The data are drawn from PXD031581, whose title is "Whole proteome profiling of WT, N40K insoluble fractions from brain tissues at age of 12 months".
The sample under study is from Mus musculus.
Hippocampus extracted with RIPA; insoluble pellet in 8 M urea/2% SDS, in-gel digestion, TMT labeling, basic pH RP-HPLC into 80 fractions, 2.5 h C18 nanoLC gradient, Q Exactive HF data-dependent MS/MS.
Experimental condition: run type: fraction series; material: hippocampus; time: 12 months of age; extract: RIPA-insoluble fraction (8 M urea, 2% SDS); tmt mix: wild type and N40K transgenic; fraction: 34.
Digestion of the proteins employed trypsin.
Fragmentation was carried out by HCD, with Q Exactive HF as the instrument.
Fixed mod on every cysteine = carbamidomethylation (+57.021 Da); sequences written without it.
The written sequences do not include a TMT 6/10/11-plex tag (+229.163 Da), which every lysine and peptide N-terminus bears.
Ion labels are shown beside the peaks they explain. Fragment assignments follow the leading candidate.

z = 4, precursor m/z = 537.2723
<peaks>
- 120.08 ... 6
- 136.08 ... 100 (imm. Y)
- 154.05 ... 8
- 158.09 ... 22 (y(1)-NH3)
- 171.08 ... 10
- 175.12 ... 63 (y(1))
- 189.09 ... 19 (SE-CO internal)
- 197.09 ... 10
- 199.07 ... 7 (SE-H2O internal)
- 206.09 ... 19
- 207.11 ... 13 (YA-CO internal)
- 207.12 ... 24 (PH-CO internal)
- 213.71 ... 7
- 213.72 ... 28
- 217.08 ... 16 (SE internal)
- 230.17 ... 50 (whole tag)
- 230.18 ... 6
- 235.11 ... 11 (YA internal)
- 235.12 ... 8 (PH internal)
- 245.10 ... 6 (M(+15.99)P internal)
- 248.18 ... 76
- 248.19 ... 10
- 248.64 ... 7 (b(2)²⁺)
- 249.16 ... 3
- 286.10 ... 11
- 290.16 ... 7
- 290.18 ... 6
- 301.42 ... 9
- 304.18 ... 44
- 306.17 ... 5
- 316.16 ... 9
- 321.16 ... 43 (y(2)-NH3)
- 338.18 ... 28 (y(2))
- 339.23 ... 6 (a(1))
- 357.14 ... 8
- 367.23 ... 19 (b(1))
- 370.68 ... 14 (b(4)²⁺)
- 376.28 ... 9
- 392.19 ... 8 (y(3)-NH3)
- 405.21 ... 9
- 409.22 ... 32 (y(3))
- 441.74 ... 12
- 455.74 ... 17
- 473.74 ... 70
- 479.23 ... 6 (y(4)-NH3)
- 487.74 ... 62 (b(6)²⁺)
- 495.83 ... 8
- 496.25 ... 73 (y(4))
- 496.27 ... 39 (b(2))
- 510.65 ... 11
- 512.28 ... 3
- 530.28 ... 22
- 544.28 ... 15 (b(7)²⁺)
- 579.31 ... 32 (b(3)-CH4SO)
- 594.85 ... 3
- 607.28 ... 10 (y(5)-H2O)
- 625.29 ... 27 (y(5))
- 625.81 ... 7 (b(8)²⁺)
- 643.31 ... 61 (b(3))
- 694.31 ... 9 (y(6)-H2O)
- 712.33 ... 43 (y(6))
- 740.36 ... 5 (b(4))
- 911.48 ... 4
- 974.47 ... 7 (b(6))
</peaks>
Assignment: HEM(+15.99)PPHIYAISESAYR
Assignment confidence: very strong
Chemical formula: C93[13C]4H145N24[15N]O28S
Calculated mass: 2145.0516 Da
Error: +3.9 ppm
Explained intensity: 66%
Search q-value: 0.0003
Protein match: Myosin-10 (Myh10, Q61879)
Protein's organism: Mus musculus
Stretches of unproven order: P5-H6, A9-I10